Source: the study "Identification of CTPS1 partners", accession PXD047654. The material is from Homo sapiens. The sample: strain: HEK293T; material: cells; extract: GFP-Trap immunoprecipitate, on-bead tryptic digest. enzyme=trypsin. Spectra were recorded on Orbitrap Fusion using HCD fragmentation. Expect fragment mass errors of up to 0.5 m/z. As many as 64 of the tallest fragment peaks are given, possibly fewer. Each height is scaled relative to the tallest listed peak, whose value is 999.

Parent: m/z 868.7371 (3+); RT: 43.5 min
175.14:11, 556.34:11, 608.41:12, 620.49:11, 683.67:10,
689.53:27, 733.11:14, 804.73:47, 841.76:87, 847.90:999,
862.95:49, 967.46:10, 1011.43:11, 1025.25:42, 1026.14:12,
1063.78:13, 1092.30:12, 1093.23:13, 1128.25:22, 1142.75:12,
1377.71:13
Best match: EREQPPRFAQPGSFEYEYAM[Oxidation]R
How sure: 60%
Runners-up: n/a
Measured neutral mass: 2603.189 Da
Peak identities:
mz,ion
175.14,y_1
862.95,precursor-H2O^3+
1025.25,b_17^2+